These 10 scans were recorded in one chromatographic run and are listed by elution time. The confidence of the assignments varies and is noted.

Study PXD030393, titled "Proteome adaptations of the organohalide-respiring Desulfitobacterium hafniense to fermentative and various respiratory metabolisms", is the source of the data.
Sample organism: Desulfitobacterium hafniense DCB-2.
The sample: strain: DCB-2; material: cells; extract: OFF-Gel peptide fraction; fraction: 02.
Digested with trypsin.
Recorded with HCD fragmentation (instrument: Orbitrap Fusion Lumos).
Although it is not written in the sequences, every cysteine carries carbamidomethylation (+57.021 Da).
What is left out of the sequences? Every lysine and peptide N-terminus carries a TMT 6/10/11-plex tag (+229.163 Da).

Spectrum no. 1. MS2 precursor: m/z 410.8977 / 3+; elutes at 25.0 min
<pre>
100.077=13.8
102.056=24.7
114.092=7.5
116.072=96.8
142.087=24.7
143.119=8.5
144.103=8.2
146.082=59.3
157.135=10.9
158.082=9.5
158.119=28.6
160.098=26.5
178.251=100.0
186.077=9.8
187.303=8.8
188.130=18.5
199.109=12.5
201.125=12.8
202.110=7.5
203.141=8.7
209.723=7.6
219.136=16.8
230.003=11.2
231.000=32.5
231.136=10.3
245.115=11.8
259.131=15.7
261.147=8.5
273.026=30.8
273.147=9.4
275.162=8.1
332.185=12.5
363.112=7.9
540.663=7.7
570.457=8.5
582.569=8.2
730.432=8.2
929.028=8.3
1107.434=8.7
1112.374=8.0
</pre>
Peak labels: none made
Rank 1: none found

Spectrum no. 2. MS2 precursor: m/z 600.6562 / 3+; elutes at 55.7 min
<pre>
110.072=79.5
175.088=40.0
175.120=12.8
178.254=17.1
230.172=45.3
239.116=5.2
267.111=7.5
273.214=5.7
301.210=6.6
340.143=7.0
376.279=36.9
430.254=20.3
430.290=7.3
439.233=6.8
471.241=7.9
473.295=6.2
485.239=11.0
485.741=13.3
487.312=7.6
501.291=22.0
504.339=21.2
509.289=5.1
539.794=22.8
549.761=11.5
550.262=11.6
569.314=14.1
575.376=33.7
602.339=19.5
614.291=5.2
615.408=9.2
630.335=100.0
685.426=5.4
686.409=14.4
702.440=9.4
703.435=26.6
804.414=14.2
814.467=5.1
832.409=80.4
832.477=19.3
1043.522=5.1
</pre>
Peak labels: none made
Rank 1: unknown

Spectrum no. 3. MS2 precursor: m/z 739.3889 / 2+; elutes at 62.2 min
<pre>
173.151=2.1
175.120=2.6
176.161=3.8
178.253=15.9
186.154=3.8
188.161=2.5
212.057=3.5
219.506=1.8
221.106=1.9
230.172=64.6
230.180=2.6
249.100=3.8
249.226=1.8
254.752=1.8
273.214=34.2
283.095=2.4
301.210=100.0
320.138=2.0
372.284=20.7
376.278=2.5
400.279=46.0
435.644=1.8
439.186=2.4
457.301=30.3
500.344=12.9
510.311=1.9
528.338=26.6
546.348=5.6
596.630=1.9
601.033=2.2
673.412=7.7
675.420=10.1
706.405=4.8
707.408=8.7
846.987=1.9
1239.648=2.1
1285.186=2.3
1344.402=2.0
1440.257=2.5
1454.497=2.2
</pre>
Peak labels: none made
Rank 1: unknown

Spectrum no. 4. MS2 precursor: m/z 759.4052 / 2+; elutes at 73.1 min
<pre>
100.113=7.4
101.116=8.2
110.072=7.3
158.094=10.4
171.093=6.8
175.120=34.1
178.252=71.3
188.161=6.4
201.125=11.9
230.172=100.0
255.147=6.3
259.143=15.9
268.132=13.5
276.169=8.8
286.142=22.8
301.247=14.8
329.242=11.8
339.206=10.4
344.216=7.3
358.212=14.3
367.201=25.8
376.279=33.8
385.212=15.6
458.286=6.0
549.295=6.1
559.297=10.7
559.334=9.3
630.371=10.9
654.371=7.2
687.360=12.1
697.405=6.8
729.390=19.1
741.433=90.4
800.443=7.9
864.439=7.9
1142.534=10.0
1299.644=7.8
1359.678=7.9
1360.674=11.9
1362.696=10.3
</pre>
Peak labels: none made
Rank 1: not identified

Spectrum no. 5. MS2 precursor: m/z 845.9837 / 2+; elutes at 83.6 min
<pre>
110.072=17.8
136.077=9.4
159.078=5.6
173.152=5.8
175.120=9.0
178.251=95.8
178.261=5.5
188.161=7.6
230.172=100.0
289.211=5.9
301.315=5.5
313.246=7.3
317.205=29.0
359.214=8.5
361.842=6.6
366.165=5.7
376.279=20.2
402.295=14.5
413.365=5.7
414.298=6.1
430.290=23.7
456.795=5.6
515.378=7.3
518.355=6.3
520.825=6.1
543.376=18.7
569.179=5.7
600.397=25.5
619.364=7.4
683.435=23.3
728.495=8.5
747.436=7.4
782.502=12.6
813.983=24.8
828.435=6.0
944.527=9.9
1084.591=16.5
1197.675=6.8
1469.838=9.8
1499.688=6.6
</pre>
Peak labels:
376.279: y1
619.364: y3
944.527: y6
317.205: b1
430.290: b2
543.376: b3
600.397: b4
747.436: b5
828.435: y5-NH3
1084.591: y8-CH4SO
1197.675: y9-CH4SO
683.435: b5-CH4SO
782.502: b6-CH4SO
289.211: a1
402.295: a2
515.378: a3
813.983: precursor-CH4SO²⁺
230.172: whole tag
Rank 1: SILGM[Oxidation]VPEENK 90%
Chemical formula: C68[13C]8H129N15[15N]2O23S
Protein match: Nitrogen regulatory protein P-II (Dhaf_1787, B8FQE3)

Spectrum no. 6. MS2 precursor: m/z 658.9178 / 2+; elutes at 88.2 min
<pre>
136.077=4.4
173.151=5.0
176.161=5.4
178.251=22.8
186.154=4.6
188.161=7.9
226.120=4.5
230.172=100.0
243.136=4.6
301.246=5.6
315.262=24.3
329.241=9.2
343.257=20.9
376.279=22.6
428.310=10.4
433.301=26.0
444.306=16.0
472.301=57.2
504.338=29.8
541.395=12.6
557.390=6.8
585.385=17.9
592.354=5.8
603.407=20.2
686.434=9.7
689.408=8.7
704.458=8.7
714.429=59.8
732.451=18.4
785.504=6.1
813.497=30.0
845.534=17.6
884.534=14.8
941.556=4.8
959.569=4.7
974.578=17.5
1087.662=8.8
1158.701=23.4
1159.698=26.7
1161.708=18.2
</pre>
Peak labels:
376.279: y1
433.301: y2
504.338: y3
603.407: y4
732.451: y5
845.534: y6
974.578: y7
343.257: b1
472.301: b2
585.385: b3
714.429: b4
813.497: b5
884.534: b6
941.556: b7
315.262: a1
444.306: a2
557.390: a3
686.434: a4
785.504: a5
243.136: int. EI
230.172: whole tag
Rank 1: LEIEVAGK 90%
Chemical formula: C54[13C]8H107N11[15N]2O17

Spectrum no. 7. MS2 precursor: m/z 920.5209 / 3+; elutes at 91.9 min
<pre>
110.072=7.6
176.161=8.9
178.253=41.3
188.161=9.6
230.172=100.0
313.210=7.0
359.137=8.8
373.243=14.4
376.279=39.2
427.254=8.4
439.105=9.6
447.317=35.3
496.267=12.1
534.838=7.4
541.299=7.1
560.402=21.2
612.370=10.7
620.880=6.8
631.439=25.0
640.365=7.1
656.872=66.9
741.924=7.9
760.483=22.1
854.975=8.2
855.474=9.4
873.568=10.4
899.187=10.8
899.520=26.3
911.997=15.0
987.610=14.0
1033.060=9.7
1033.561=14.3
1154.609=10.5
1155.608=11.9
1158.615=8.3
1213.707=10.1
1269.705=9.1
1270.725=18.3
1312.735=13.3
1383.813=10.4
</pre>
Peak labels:
376.279: y1
447.317: y2
560.402: y3
631.439: y4
760.483: y5
873.568: y6
987.610: y7
1213.707: y9
1270.725: y10
1383.813: y11
427.254: b2-CH4SO
541.299: b4-CH4SO
640.365: b5-CH4SO
1312.735: b9-CH4SO
899.187: precursor-CH4SO³⁺
230.172: whole tag
899.520: precursor-CH4SO³⁺ isotope
Rank 1: M[Oxidation]NGGVAKEDLGPENLEALAK 99%
Chemical formula: C111[13C]12H206N27[15N]3O38S
Protein match: Formate--tetrahydrofolate ligase 1 (fhs1, Q251P8)

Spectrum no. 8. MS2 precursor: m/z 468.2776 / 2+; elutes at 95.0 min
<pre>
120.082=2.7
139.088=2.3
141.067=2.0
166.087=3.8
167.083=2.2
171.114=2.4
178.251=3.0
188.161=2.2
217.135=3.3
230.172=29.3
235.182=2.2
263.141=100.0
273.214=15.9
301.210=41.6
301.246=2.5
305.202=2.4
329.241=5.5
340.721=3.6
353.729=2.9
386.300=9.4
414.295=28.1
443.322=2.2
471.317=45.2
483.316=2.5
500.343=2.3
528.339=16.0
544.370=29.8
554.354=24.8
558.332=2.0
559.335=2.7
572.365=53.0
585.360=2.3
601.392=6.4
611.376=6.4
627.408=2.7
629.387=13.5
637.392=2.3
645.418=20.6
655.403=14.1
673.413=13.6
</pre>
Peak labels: none made
Rank 1: none found

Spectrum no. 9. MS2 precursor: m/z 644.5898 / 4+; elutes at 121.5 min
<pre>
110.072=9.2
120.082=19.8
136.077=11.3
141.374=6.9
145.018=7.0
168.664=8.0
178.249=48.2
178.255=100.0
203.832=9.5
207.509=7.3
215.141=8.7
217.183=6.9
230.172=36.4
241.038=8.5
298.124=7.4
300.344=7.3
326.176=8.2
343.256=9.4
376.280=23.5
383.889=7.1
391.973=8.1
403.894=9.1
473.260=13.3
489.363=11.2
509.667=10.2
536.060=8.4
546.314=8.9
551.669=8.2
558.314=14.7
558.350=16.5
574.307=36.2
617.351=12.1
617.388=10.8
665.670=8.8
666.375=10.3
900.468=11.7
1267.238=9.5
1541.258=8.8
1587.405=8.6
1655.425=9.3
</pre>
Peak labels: none made
Rank 1: no reliable match

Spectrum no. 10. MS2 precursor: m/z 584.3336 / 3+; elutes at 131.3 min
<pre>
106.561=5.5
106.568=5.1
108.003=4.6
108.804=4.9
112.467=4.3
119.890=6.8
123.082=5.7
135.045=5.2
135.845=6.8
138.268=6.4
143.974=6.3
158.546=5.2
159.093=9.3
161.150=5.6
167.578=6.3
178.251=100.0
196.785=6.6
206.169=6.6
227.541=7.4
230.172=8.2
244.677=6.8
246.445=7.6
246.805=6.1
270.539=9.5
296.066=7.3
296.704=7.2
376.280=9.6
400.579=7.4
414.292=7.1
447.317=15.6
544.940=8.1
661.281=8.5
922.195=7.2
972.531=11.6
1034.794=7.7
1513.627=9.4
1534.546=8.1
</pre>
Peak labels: none made
Rank 1: unidentified